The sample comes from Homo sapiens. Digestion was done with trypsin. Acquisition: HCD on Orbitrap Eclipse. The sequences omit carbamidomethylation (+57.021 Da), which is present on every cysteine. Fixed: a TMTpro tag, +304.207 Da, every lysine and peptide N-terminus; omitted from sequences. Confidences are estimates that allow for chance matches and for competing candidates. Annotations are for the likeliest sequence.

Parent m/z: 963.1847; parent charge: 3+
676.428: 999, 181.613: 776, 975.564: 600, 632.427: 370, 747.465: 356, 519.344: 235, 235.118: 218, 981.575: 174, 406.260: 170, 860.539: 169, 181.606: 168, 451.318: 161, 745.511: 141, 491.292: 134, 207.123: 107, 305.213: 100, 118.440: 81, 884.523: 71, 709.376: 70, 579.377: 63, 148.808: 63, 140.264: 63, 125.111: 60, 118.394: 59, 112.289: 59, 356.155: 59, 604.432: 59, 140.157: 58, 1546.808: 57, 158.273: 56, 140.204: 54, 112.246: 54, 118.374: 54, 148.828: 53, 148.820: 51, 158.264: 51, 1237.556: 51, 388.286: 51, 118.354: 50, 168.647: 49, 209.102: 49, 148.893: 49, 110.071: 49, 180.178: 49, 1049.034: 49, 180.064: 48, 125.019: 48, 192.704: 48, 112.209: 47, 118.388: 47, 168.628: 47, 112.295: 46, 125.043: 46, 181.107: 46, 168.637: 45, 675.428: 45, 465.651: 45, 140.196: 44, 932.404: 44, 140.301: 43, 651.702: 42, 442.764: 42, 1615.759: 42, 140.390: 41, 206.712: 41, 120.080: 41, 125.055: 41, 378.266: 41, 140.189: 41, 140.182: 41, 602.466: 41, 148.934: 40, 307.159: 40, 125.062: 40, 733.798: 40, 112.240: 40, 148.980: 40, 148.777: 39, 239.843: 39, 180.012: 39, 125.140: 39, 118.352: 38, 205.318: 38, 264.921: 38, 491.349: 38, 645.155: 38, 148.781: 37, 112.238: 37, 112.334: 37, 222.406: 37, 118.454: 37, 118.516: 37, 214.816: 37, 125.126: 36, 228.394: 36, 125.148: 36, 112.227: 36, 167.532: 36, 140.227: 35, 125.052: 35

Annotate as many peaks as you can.
Imm-H (110.07); Imm-F (120.08); int HA-CO (181.11); int PH-CO (207.12); int HA (209.10); int PH (235.12); intact tag (305.21); int PSGN (356.16); a1+ (378.27); b1+ (406.26); y5++ (442.76); y1+ (451.32); y6++ (491.29); a2+ (491.35); b2+ (519.34); y2+ (579.38); a3+ (604.43); b3+ (632.43); y3+ (676.43); b4+ (745.51); y4+ (747.47); b5+ (860.54); y5+ (884.52); b6+ (975.56); y6+ (981.58); b12-H2O+ (1546.81)

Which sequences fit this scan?
1. TLIIDDPSGNSFVENPHAPQK: confident

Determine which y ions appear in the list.
y1, y2, y3, y4, y5 and y6.

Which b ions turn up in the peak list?
b1, b2, b3, b4, b5 and b6.

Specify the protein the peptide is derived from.
Zinc finger protein ZPR1 (ZPR1, O75312), residues 193 to 213.

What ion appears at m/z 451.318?
That's y1+ at m/z 451.318, in other words the last residue (K), charge 1+.